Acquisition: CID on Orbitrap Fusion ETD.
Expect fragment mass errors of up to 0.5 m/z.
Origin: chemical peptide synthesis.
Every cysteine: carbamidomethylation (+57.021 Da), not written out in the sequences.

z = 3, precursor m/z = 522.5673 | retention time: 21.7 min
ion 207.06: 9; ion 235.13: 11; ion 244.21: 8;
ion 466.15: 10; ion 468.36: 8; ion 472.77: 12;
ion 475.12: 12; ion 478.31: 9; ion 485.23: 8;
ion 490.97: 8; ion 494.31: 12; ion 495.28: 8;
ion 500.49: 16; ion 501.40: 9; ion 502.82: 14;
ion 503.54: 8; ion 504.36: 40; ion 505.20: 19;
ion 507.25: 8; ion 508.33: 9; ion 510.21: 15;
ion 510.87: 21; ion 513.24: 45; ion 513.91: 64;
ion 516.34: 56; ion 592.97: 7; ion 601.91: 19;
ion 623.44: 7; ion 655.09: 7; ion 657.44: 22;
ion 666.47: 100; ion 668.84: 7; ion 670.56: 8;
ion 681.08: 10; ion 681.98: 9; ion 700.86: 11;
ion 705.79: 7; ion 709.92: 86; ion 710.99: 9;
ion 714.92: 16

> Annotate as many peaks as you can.
244.21 y2 +PK | 468.36 y4 +SH | 472.77 y8(2+) | 601.91 y10(2+) +EE | 666.47 y11(2+) +E | 709.92 y12(2+) +S | 235.13 b2 +FS | 475.12 b4-H2O | 207.06 a2

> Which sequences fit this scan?
1) FSEEEFSNQSHPK (confidence 0.99)